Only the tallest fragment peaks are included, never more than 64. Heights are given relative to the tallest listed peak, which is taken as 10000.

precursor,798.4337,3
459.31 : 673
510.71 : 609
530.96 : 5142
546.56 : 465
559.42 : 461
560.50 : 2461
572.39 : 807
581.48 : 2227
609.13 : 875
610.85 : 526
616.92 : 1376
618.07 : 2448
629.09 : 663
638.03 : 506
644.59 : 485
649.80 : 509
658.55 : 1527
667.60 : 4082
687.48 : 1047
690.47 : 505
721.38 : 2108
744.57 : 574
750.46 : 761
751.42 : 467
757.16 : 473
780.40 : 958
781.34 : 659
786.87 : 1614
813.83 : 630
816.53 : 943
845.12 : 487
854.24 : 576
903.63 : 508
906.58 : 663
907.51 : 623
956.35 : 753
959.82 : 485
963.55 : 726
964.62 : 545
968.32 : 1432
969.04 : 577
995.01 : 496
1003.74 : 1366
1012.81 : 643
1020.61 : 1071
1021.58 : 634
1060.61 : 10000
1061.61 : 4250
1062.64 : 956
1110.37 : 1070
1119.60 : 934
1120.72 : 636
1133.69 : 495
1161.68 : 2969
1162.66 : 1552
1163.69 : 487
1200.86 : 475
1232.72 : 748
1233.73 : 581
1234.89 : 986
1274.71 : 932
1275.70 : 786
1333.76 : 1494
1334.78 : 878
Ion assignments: 459.31 [y4] | 530.96 [y9²⁺] | 560.50 [b11²⁺] | 572.39 [y5] | 581.48 [y10²⁺] | 616.92 [b12²⁺] | 638.03 [y11²⁺] | 658.55 [b13-H2O²⁺] | 667.60 [b13²⁺] | 687.48 [y6] | 744.57 [y13²⁺] | 750.46 [b7] | 751.42 [b7 M+1] | 780.40 [b15-H2O²⁺] | 816.53 [y7] | 854.24 [b16²⁺] | 906.58 [b9] | 963.55 [y8] | 964.62 [y8 M+1] | 968.32 [b18²⁺] | 1003.74 [b19²⁺] | 1020.61 [b10] | 1060.61 [y9] | 1061.61 [y9 M+1] | 1110.37 [b21²⁺] | 1119.60 [b11] | 1120.72 [b11 M+1] | 1161.68 [y10] | 1162.66 [y10 M+1] | 1232.72 [b12] | 1233.73 [b12 M+1] | 1274.71 [y11] | 1275.70 [y11 M+1] | 1333.76 [b13] | 1334.78 [b13 M+1]
Candidate: ITHIDAVGVNVLTPFEDIANVR
Est. probability: 99%
Not ruled out: -
PTMs: none
Formula: C107H173N29O33
Monoisotopic mass: 2392.2751 Da
Precursor error: +1.8 ppm
Backbone bonds with an ion: 13 of 21
Order not shown by the fragments: I1-V7, G8-V9, N20-V21

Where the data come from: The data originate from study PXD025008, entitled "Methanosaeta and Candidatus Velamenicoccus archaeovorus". Digestion: trypsin. Mass spectrometer LTQ Orbitrap Velos, fragmentation CID. Fragments were measured at unit resolution, so match them within 0.5 m/z.